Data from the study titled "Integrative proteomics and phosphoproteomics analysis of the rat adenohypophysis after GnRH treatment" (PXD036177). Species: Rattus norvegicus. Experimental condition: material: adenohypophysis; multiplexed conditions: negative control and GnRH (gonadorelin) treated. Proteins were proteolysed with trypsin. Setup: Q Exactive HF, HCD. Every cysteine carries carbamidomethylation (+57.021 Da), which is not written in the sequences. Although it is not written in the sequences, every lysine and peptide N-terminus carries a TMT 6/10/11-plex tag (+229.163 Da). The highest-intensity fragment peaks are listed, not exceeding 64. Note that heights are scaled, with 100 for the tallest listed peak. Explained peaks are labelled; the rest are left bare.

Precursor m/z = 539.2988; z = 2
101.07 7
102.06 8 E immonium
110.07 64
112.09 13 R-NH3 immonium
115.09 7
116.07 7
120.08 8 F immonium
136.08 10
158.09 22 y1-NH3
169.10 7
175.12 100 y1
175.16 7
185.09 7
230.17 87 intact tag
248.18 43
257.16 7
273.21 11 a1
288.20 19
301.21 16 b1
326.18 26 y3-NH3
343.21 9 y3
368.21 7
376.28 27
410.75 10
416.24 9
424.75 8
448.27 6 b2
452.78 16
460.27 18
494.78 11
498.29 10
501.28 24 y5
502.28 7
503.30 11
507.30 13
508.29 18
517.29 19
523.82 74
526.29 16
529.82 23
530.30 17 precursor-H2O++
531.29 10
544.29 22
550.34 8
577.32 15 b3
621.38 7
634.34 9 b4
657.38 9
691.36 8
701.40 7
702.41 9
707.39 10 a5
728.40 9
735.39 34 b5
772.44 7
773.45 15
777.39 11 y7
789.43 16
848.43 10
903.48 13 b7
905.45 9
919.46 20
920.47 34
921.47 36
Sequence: AFEGTPAR, probability 98%
PTMs: only the fixed ones | Elemental formula: C45[13C]4H77N12[15N]O14 | Error: +1.2 ppm | Backbone bonds with an ion: 6 of 7 | Protein: Chromodomain-helicase-DNA-binding protein 6 (Chd6, D3ZA12) | Species: Rattus norvegicus | Neutral mass: 1076.583 Da | Order not fixed by the main ion series: P6-A7